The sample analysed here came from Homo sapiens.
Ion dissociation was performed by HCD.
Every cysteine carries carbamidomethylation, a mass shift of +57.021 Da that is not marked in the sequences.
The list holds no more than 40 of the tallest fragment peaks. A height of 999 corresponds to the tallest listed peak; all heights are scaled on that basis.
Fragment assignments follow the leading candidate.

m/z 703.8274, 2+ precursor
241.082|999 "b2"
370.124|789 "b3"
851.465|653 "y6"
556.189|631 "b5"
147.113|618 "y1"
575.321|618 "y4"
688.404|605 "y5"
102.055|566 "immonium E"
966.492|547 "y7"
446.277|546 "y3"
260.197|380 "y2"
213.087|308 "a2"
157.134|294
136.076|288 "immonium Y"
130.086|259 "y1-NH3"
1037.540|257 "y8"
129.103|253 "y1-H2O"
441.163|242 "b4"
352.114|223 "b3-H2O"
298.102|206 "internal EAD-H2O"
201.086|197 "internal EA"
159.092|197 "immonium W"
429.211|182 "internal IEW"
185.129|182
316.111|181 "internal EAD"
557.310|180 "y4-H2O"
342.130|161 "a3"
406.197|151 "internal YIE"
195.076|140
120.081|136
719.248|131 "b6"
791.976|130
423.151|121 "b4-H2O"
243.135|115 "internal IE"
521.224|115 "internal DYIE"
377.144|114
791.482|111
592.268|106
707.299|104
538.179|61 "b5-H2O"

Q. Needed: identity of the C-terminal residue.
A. The residue is lysine (K).

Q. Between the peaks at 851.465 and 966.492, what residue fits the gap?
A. The gap equals 115.027 and corresponds to aspartate (D), which has a residue mass of 115.027.

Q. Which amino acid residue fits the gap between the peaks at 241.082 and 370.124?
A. The residue mass of glutamate (E) is 129.043, which matches the gap of 129.042.

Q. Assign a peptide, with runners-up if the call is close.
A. [Gln->pyro-Glu]-QEEADYIEWLK (confidence 99%)

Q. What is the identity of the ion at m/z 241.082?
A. The ion b2 gives the peak at m/z 241.082; it corresponds to the first 2 residues (QE), charge 1+.

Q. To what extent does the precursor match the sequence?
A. Calc. m/z 703.8274, error +0.1 ppm.

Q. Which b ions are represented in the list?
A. b2, b3, b4, b5 and b6.